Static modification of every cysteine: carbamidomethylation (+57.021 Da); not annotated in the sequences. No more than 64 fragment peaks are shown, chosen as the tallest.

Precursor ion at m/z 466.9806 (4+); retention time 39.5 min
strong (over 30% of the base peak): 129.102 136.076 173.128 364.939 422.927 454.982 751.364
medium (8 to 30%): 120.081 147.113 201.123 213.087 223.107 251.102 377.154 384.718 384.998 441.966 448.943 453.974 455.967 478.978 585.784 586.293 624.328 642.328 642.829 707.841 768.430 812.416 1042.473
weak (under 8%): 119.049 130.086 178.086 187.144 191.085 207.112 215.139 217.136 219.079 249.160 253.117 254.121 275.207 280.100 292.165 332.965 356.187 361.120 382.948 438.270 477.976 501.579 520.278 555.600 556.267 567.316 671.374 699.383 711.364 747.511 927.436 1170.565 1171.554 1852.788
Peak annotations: y1 +K = 147.113, y2 +K = 275.207, y3 +Y = 438.270, y4 +E = 567.316, y5 +G = 624.328, y6 +S = 711.364, y6(2+) = 356.187, y7 +T = 812.416, y8 +D = 927.436, y9 +N(+0.98) = 1042.473, y10 +K = 1170.565, y10(2+) = 585.784, y11(2+) +I = 642.328, y12(2+) +M = 707.841, y13(2+) +S = 751.364, y14(3+) +Y = 555.600, b2 +SL = 201.123, y1-18 = 129.102, y1-17 = 130.086, a2 = 173.128, int SM-28 = 191.085, int SM = 219.079, int YS-28 = 223.107, int YS = 251.102, int YK = 292.165, imm(Y) = 136.076, y11(2+) isotope = 642.829
Likeliest peptide: SLYSMIKN(+0.98)DTSGEYKK - firm
Modified residues: deamidation on N8
Formula: C81H129N19O29S
Mass error: +0.5 ppm
Intensity explained: 54%
Protein match: Annexin A6 (ANXA6, P08133)
Organism: Homo sapiens
Neutral mass: 1863.893 Da

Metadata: The sample was sourced from Homo sapiens. The enzyme used for digestion was trypsin. Fragmentation used: HCD.